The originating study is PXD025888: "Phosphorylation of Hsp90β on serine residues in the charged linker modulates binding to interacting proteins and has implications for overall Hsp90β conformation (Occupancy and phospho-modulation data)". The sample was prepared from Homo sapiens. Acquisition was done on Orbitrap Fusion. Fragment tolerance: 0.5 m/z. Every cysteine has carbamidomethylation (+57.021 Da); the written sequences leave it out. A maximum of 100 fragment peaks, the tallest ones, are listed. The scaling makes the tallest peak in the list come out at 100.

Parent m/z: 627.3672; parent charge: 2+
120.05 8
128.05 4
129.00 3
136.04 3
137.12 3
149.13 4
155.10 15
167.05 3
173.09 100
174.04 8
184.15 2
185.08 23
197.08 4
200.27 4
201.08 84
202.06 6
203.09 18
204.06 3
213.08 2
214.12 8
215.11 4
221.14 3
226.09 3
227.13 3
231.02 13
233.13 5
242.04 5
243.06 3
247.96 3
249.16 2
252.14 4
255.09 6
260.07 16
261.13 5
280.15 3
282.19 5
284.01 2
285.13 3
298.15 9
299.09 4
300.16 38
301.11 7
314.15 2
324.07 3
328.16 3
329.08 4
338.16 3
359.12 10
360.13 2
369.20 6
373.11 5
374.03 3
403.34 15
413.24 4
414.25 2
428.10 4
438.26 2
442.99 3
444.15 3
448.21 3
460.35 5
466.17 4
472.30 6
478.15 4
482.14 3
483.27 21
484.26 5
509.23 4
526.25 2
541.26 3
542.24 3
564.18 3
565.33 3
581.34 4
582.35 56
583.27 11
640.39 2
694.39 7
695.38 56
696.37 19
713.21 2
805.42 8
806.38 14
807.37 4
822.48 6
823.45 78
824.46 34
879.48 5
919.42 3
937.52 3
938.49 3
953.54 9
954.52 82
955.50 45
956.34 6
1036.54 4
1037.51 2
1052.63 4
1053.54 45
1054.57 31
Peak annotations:
| m/z | ion |
|---|---|
| 173.09 | a2 |
| 201.08 | b2 |
| 954.52 | y8 |
| 823.45 | y7 |
| 582.35 | y5 |
| 695.38 | y6 |
| 1053.54 | y9 |
| 955.50 | y8 iso1 |
| 300.16 | b3 |
| 824.46 | y7 iso1 |
| 1054.57 | y9 iso1 |
| 185.08 | y1 |
| 483.27 | y4 |
| 696.37 | y6 iso1 |
| 403.34 | a4 or y7-H2O++ |
| 806.38 | y7-NH3 |
| 583.27 | y5 iso1 |
| 298.15 | y2 |
| 369.20 | y3 |
| 282.19 | b3-H2O |
| 484.26 | y4 iso1 |
| 1036.54 | y9-NH3 |
| 1052.63 | b10-NH3 |
| 807.37 | y7-NH3 iso1 |
| 413.24 | b4-H2O |
| 565.33 | y5-NH3 |
| 937.52 | y8-NH3 |
| 541.26 | b5-H2O |
| 167.05 | y1-H2O |
| 280.15 | y2-H2O |
| 1037.51 | y9-NH3 iso1 |
Proposed peptides:
#1 SIVMQIVNALR[Label:13C(6)15N(4)]	firm
Modifications: a heavy SILAC label on R11
Elemental formula: C48[13C]6H98N12[15N]4O15S
Calculated mass: 1252.7201 Da
Share of listed intensity explained: 71%
Bonds covered: 9 of 10
Protein match: Serine/threonine-protein kinase tousled-like 1 (TLK1, Q9UKI8)
Taxon: Homo sapiens
Measured neutral mass: 1252.720 Da
Order not shown by the fragments: S1-I2